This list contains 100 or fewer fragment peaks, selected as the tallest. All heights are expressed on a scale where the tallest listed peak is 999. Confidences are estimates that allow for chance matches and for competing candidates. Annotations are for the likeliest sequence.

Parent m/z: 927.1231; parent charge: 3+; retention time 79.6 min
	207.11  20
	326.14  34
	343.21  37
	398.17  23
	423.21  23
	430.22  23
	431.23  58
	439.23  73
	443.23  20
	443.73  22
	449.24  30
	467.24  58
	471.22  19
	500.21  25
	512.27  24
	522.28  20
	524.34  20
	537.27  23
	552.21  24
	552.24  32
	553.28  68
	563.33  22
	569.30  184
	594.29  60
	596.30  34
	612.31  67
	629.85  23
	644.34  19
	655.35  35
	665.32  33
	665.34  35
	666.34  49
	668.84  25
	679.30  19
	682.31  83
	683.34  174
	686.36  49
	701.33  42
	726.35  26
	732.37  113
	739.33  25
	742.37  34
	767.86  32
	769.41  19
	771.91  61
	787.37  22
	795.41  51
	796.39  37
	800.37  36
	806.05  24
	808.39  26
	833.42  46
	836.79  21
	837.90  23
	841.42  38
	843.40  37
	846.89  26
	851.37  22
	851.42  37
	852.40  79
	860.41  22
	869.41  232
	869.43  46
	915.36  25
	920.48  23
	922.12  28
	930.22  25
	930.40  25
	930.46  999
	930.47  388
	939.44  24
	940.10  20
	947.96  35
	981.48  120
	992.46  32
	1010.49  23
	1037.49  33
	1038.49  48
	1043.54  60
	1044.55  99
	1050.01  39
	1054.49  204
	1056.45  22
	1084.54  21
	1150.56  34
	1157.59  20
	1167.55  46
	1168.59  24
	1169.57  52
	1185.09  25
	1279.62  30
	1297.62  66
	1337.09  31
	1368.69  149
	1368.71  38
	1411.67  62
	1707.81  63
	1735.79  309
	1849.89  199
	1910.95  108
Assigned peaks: y8 = 930.47 | b7 = 869.41 | b15 = 1849.89 | y5 = 569.30 | b6 = 683.34 | y12 = 1368.69 | y6 = 732.37 | y16 = 1910.95 | PNNI internal = 439.23 | b5 = 612.31 | b10 = 1297.62 | y15-NH3 = 1707.81 | b11 = 1411.67 | y9 = 1043.54 | b5-H2O = 594.29 | b4-H2O = 431.23 | y7 = 833.42 | a7 = 841.42 | y3 = 343.21 | b7-H2O = 851.42 | a6 = 655.35 | b6-H2O = 665.34 | b9-H2O = 1150.56 | NPN internal = 326.14 | b8-H2O = 1037.49 | b4 = 449.24 | b10-H2O = 1279.62 | b9 = 1168.59 | y18++ = 1084.54 | y9++ = 522.28 | y10 = 1157.59
Possible peptides:
1) AYLTYAWWLENPNNIPTYPEAPR (secure)
Calculated monoisotopic mass: 2778.3442 Da; Backbone bonds with an ion: 14 of 22; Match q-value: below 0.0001; Organism: Flavobacterium johnsoniae; Residues the ladder does not order: A1-T4, W8-L9, P12-N13, P19-E20, A21-R23

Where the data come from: The sample was sourced from Flavobacterium johnsoniae. Experimental condition: medium: CYE medium. Protease: trypsin. MS instrument: timsTOF Pro.